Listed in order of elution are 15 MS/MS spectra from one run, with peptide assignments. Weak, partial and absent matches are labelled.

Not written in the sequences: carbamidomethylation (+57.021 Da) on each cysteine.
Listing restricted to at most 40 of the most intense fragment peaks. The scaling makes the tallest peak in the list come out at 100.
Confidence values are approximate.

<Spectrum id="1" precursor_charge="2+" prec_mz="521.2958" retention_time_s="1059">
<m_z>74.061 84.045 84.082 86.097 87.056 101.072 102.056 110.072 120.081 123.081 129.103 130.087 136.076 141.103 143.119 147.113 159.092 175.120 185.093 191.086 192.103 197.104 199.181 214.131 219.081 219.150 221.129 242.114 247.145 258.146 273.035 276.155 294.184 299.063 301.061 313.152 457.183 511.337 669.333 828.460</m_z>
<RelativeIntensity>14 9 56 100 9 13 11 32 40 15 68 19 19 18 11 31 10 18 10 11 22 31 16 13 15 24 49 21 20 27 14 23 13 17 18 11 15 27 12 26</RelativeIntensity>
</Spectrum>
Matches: none found

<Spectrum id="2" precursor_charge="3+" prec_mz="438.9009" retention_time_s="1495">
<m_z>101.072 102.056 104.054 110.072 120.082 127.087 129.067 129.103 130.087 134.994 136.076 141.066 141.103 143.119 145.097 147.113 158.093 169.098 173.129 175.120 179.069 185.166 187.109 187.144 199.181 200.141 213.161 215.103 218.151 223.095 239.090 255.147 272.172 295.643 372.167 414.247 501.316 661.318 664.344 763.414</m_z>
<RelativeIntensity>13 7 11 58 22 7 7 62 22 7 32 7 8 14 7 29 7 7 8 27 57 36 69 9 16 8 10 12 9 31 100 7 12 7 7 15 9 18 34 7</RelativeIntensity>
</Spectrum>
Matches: {"VAYHAANIDAAAK": "55%"}
Labelled peaks:
m/z 110.072: imm H
m/z 129.103: y1-H2O
m/z 130.087: y1-NH3
m/z 136.076: imm Y
m/z 143.119: a2
m/z 145.097: y3 2+
m/z 147.113: y1
m/z 200.141: y2-H2O
m/z 218.151: y2
m/z 372.167: internal AYH

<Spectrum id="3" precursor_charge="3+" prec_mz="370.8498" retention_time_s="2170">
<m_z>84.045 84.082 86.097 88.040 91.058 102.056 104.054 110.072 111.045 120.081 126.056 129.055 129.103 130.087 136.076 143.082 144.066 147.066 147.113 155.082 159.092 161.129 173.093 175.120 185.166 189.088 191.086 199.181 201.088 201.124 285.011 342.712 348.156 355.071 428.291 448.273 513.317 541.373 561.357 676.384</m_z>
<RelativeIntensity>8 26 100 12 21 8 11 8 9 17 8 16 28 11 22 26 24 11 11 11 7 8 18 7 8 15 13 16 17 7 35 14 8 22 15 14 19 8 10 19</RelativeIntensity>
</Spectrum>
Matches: {"DTSMDIMK[+14.0157]R": "55%"}
Labelled peaks:
m/z 86.097: imm L/I
m/z 88.040: a1
m/z 104.054: imm M
m/z 175.120: y1
m/z 189.088: a2
m/z 448.273: y3
m/z 561.357: y4
m/z 676.384: y5

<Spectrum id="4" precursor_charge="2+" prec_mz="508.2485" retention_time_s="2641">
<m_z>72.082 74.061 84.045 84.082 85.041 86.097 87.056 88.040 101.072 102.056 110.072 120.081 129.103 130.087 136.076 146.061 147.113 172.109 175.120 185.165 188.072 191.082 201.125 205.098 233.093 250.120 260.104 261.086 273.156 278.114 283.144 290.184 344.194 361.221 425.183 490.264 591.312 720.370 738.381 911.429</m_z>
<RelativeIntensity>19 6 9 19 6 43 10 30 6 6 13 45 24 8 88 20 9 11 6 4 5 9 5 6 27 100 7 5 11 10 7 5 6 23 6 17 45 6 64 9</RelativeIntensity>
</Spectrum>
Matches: {"NYFTEATR[+14.0157]": "80%"}
Labelled peaks:
m/z 74.061: imm T
m/z 84.045: imm E-H2O
m/z 87.056: a1
m/z 102.056: imm E
m/z 120.081: imm F
m/z 136.076: imm Y
m/z 172.109: y1-NH3
m/z 250.120: a2
m/z 260.104: b2-H2O
m/z 261.086: b2-NH3
m/z 273.156: y2-NH3
m/z 278.114: b2
m/z 290.184: y2
m/z 344.194: y3-NH3
m/z 361.221: y3
m/z 425.183: b3
m/z 490.264: y4
m/z 591.312: y5
m/z 720.370: y6-H2O
m/z 738.381: y6

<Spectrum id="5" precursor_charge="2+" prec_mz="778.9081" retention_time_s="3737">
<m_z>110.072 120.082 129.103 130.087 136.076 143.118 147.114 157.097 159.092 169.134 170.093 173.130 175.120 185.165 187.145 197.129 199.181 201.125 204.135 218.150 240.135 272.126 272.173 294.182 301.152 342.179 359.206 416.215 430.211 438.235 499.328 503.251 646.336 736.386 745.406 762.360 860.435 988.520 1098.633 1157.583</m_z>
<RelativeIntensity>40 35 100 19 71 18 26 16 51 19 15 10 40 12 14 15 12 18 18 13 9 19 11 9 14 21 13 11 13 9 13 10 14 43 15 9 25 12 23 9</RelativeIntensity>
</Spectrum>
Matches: {"VGDWPSGIKISPDGK at M+1": "90%"}
Formula: C70H110N18O22 | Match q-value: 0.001
Labelled peaks:
m/z 129.103: a2
m/z 130.087: y1-NH3
m/z 147.114: y1
m/z 157.097: b2
m/z 159.092: imm W
m/z 204.135: y2
m/z 272.126: b3
m/z 301.152: y3-H2O
m/z 416.215: y4
m/z 503.251: y5
m/z 1098.633: y11

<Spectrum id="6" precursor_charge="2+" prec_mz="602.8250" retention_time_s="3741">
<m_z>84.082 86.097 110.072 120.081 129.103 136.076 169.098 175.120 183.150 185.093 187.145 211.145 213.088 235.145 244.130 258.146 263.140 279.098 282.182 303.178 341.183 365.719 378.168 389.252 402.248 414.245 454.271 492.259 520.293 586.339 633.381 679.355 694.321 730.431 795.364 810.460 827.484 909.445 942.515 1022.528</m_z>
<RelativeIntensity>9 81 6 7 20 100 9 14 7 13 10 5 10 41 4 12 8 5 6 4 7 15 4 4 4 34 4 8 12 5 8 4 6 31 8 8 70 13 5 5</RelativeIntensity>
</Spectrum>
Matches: {"VYDPPIMLSR[+14.0157]": "25%"}
Labelled peaks:
m/z 86.097: imm L/I
m/z 136.076: imm Y
m/z 183.150: internal PI-CO
m/z 185.093: internal DP-CO
m/z 211.145: internal PI
m/z 213.088: internal DP
m/z 235.145: a2
m/z 263.140: b2
m/z 279.098: internal YD
m/z 365.719: y6 2+
m/z 378.168: b3
m/z 389.252: y3
m/z 414.245: y7 2+
m/z 520.293: y4
m/z 633.381: y5
m/z 730.431: y6
m/z 810.460: y7-NH3
m/z 827.484: y7
m/z 942.515: y8

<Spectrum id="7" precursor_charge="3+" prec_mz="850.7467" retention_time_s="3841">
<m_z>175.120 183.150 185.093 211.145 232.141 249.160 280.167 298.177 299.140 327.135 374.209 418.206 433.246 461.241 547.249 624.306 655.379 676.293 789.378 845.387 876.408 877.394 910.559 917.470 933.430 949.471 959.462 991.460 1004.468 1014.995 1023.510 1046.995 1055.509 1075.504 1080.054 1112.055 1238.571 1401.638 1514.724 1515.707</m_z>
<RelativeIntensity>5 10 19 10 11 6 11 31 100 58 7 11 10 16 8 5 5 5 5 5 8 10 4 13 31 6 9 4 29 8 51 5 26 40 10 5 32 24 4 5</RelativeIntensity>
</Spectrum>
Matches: {"YYIPDYM[+15.9949]YNRDEVRPSNPIK at M+1": "85%"}
Formula: C115H169N29O35S | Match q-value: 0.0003
Labelled peaks:
m/z 299.140: a2
m/z 327.135: b2
m/z 374.209: internal YIP
m/z 655.379: y6
m/z 910.559: y8
m/z 917.470: y15-CH4SO 2+
m/z 949.471: y15 2+
m/z 1023.510: y17-CH4SO 2+
m/z 1046.995: y17-NH3 2+
m/z 1055.509: y17 2+
m/z 1080.054: y18-CH4SO 2+
m/z 1112.055: y18 2+

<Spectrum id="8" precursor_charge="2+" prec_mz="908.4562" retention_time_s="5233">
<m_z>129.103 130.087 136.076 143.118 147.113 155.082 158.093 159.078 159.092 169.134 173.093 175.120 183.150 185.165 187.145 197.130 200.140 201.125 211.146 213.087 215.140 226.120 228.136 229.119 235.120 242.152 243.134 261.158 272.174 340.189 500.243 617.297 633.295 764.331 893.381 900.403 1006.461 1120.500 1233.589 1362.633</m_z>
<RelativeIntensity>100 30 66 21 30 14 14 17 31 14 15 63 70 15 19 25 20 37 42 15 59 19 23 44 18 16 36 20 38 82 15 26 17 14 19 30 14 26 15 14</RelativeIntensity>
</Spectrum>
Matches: {"ELPLEINIEMDEQNK at M+1": "99%"}
Formula: C77H127N19O29S | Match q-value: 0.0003
Labelled peaks:
m/z 129.103: y1-H2O
m/z 130.087: y1-NH3
m/z 147.113: y1
m/z 215.140: a2
m/z 243.134: b2
m/z 261.158: y2
m/z 340.189: b3
m/z 500.243: y4-H2O
m/z 617.297: y10 2+
m/z 633.295: y5
m/z 764.331: y6
m/z 893.381: y7
m/z 1006.461: y8
m/z 1120.500: y9
m/z 1233.589: y10
m/z 1362.633: y11

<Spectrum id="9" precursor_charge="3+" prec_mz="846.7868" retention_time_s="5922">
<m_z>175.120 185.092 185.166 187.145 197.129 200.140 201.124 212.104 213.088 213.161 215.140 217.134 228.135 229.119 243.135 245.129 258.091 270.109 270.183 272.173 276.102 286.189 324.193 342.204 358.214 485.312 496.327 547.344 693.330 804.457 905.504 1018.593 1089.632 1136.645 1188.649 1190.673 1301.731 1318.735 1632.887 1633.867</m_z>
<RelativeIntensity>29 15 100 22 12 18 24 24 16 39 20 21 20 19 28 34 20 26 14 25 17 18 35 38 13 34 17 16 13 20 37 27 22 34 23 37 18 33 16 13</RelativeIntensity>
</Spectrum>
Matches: {"VIGYDPFITTEISSQYNIHIVK at M+1": "90%"}
Formula: C118H181N27O35 | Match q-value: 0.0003
Labelled peaks:
m/z 185.166: a2
m/z 213.161: b2
m/z 270.183: b3
m/z 358.214: internal PFI
m/z 496.327: y4
m/z 1188.649: y10
m/z 1301.731: y11
m/z 1632.887: y14

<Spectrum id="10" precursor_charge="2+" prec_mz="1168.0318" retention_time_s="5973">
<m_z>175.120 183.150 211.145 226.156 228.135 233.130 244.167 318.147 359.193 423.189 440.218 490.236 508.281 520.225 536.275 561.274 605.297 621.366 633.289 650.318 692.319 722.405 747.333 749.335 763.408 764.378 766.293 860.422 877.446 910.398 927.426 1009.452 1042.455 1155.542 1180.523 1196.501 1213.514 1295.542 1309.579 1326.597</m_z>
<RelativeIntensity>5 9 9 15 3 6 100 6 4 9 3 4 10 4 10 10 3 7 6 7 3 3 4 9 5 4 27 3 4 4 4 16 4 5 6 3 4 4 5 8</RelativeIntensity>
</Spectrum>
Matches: {"LPLD[-18.0106]DLNNYDGNPYGMAMDPK": "45%", "LPLDD[-18.0106]LNNYDGNPYGMAMDPK": "45%"}
Labelled peaks (best match):
m/z 183.150: a2
m/z 211.145: b2
m/z 226.156: y2-H2O
m/z 228.135: internal LN
m/z 244.167: y2
m/z 318.147: internal PYG
m/z 359.193: y3
m/z 423.189: internal PLD[-18.0106]D
m/z 490.236: y4
m/z 508.281: a5
m/z 520.225: internal PYGMA
m/z 536.275: b5
m/z 561.274: y5
m/z 650.318: internal PLD[-18.0106]DLN
m/z 692.319: y6
m/z 749.335: y7
m/z 763.408: b7
m/z 860.422: b8-NH3
m/z 877.446: b8
m/z 1009.452: y9
m/z 1155.542: b10
m/z 1180.523: y11
m/z 1295.542: y12
m/z 1309.579: b12-NH3
m/z 1326.597: b12

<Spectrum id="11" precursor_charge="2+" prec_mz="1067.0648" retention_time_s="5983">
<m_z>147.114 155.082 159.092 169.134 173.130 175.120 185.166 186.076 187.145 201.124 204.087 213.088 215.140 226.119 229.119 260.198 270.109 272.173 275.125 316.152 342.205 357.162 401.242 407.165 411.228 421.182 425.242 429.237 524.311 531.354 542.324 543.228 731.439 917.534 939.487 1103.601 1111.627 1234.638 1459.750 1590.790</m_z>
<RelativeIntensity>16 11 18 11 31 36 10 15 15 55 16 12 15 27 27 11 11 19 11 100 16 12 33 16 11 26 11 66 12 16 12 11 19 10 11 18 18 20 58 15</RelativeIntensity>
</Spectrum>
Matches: {"TVDIIMPQMGESVAEGTILK at M+1": "99%"}
Formula: C92H158N22O31S2 | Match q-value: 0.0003
Labelled peaks:
m/z 147.114: y1
m/z 173.130: a2
m/z 187.145: internal TI-CO
m/z 201.124: b2
m/z 215.140: internal TI
m/z 226.119: internal PQ
m/z 229.119: internal DI
m/z 260.198: y2
m/z 316.152: b3
m/z 342.205: internal DII
m/z 357.162: internal MPQ
m/z 401.242: a4
m/z 411.228: b4-H2O
m/z 429.237: b4
m/z 524.311: b5-H2O
m/z 531.354: y5
m/z 542.324: b5
m/z 543.228: internal PQMGE
m/z 731.439: y7
m/z 917.534: y9
m/z 1103.601: y11
m/z 1234.638: y12
m/z 1459.750: y14
m/z 1590.790: y15

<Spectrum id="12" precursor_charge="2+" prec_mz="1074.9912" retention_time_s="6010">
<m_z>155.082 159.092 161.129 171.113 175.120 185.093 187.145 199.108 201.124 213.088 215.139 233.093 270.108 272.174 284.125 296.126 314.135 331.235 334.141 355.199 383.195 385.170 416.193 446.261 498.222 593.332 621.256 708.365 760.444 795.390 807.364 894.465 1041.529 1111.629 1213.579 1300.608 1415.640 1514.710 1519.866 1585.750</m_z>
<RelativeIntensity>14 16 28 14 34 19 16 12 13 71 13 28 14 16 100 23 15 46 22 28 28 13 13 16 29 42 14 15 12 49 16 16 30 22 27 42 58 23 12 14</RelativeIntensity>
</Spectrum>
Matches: no confident match

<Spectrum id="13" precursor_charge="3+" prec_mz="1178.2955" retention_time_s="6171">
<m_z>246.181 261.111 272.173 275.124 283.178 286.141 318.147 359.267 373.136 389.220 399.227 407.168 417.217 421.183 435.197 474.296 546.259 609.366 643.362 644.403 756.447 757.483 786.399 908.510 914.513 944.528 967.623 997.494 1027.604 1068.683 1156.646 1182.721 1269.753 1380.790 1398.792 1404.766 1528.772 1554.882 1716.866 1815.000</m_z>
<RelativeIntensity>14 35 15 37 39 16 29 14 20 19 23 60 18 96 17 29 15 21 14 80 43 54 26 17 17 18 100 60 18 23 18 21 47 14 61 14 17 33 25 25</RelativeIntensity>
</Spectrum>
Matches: {"STPGKVFNISALEAGEDPYGVESNTPIIGLDLVK at M+2": "90%"}
Formula: C158H252N38O53 | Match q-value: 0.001
Labelled peaks:
m/z 246.181: y2
m/z 283.178: internal PGK
m/z 286.141: b3
m/z 318.147: internal PYG
m/z 359.267: y3
m/z 373.136: internal AGED
m/z 399.227: internal IGLD
m/z 417.217: internal PYGV
m/z 474.296: y4
m/z 546.259: internal PYGVE
m/z 609.366: internal PIIGLD
m/z 643.362: internal PGKVFN
m/z 644.403: y6
m/z 757.483: y7
m/z 944.528: b9
m/z 967.623: y9
m/z 1068.683: y10
m/z 1182.721: y11
m/z 1269.753: y12
m/z 1380.790: y13-H2O
m/z 1398.792: y13
m/z 1554.882: y15
m/z 1716.866: b17
m/z 1815.000: y17

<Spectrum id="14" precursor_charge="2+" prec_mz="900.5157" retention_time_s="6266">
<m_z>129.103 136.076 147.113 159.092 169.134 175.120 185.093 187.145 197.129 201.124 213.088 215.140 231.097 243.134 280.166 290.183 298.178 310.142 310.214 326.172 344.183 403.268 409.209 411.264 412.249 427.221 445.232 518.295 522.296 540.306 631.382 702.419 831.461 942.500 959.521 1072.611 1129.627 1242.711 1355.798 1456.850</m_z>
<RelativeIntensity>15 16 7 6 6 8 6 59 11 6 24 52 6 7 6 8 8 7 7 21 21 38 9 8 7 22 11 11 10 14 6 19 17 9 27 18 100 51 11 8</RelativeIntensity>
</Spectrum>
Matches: {"TLETLLGLQEALDLTR[+14.0157]": "55%", "TLETLLGLQEALD[+14.0157]LTR": "5%"}
Labelled peaks (best match):
m/z 187.145: a2
m/z 197.129: b2-H2O
m/z 213.088: internal ET-H2O
m/z 215.140: b2
m/z 231.097: internal ET
m/z 243.134: internal LE
m/z 290.183: y2
m/z 326.172: b3-H2O
m/z 344.183: b3
m/z 403.268: y3
m/z 427.221: b4-H2O
m/z 445.232: b4
m/z 518.295: y4
m/z 540.306: b5-H2O
m/z 631.382: y5
m/z 702.419: y6
m/z 831.461: y7
m/z 942.500: y8-NH3
m/z 959.521: y8
m/z 1072.611: y9
m/z 1129.627: y10
m/z 1242.711: y11
m/z 1355.798: y12
m/z 1456.850: y13

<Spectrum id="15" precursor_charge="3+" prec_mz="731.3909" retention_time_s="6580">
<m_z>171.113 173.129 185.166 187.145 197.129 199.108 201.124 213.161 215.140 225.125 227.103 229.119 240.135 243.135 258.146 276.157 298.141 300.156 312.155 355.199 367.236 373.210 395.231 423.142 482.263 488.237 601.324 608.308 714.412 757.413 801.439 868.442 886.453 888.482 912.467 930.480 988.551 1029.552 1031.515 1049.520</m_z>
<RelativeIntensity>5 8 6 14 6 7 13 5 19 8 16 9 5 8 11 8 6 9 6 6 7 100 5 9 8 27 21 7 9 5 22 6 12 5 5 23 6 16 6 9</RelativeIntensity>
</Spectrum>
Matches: {"ELGLSSGLEYLVESIIDPEK at M+1": "99%"}
Formula: C98H159N21O35 | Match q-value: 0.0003
Labelled peaks:
m/z 171.113: internal LG
m/z 173.129: internal LS-CO
m/z 185.166: internal LV-CO
m/z 199.108: internal PE-CO
m/z 201.124: internal LS
m/z 213.161: internal LV
m/z 215.140: a2
m/z 225.125: b2-H2O
m/z 227.103: internal PE
m/z 229.119: internal VE
m/z 243.135: b2
m/z 258.146: y2-H2O
m/z 276.157: y2
m/z 300.156: b3
m/z 355.199: y3-H2O
m/z 373.210: y3
m/z 395.231: b4-H2O
m/z 482.263: b5-H2O
m/z 488.237: y4
m/z 601.324: y5
m/z 714.412: y6
m/z 757.413: b8
m/z 801.439: y7
m/z 868.442: b9-H2O
m/z 886.453: b9
m/z 912.467: y8-H2O
m/z 930.480: y8
m/z 1029.552: y9
m/z 1031.515: b10-H2O
m/z 1049.520: b10

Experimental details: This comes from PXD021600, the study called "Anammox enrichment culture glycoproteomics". The study's record names Candidatus Kuenenia stuttgartensis and Candidatus Brocadia sapporoensis. The study characterises the surface-layer protein glycosylation of anammox bacteria, mainly Ca. Kuenenia stuttgartiensis, using a new untargeted glycoproteomics approach that bins glycan masses from high-resolution shotgun proteomics data. Enrichment culture biomass and a gel-isolated putative surface-layer protein of Ca. Brocadia sapporoensis were analysed. Sample details: material: enrichment culture biomass. Digest: trypsin. Instrument used: Q Exactive. Fragmentation used: HCD.